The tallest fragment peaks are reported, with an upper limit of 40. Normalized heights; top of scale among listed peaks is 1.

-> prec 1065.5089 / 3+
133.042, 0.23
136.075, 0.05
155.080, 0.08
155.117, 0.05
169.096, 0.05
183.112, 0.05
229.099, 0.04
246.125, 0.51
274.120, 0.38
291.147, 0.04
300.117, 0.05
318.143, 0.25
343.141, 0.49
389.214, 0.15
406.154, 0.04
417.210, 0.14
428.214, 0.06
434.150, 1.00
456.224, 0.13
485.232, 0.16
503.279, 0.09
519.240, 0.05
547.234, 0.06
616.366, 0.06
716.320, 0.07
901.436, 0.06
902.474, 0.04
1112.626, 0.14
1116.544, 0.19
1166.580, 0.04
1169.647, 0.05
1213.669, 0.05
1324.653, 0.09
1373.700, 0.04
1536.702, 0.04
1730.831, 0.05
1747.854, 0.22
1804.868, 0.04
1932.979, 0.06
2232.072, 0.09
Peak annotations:
| m/z | ion |
|---|---|
| 503.28 | y4 |
| 616.37 | y5 |
| 1112.63 | y10 |
| 1213.67 | y11 |
| 1373.70 | y12 |
| 1747.85 | y15 |
| 1932.98 | y16 |
| 2232.07 | y19 |
| 1116.54 | y19++ |
| 1324.65 | y23++ |
| 274.12 | b2 |
| 434.15 | b3 |
| 547.23 | b4 |
| 1730.83 | y15-NH3 |
| 133.04 | a1 |
| 246.13 | a2 |
| 406.15 | a3 |
| 519.24 | a4 |
| 155.08 | int PG |
| 300.12 | int PSD |
| 318.14 | int PGY |
| 417.21 | int PGYV |
| 485.23 | int PSDK[Carbamidomethyl] |
| 136.08 | imm Y |
Top candidate: C[Carbamidomethyl]LC[Carbamidomethyl]LPGYVPSDK[Carbamidomethyl]PNYC[Carbamidomethyl]TPLNTALNLEK (0.35); or another sequence or form (0.65)

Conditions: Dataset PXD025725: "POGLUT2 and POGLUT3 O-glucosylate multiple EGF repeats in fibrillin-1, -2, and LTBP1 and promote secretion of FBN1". The sample is from Homo sapiens. Recorded for this sample: strain: HEK293T; material: recombinant protein purified from conditioned medium; genotype: wild type; protein: LTBP1. Digestion: trypsin. Instrument: Q Exactive (fragmentation by HCD).